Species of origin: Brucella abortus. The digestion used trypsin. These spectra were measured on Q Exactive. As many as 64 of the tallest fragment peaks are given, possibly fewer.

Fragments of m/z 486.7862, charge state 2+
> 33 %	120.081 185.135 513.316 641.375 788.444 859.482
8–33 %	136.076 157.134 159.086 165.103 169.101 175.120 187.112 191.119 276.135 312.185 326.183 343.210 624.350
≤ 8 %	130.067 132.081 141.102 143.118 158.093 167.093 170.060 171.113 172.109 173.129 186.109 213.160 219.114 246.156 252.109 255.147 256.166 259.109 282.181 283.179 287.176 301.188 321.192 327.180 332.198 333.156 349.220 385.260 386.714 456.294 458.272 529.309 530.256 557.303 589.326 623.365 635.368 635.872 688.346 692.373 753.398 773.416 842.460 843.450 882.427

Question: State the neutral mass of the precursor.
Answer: The m/z less the proton mass (1.00728), all multiplied by 2, is 971.558 Da.

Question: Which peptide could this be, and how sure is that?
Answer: IAFQGLPAR
Chance of being right: 99%
Lower-ranked matches: none

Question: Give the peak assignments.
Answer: imm. F 120.08 | internal GL-CO 143.12 | a2 157.13 | y1-NH3 158.09 | internal GL 171.11 | y1 175.12 | internal AF-CO 191.12 | internal AF 219.11 | y2 246.16 | internal FQ 276.14 | internal LPA 282.18 | y6^2 321.19 | y3-NH3 326.18 | b3 332.20 | internal FQG 333.16 | y3 343.21 | y4 456.29 | y5 513.32 | y6-NH3 624.35 | y6 641.38 | y7 788.44 | y8-NH3 842.46 | y8 859.48

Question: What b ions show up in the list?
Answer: b3.

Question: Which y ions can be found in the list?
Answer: y1, y2, y3, y4, y5, y6, y7 and y8.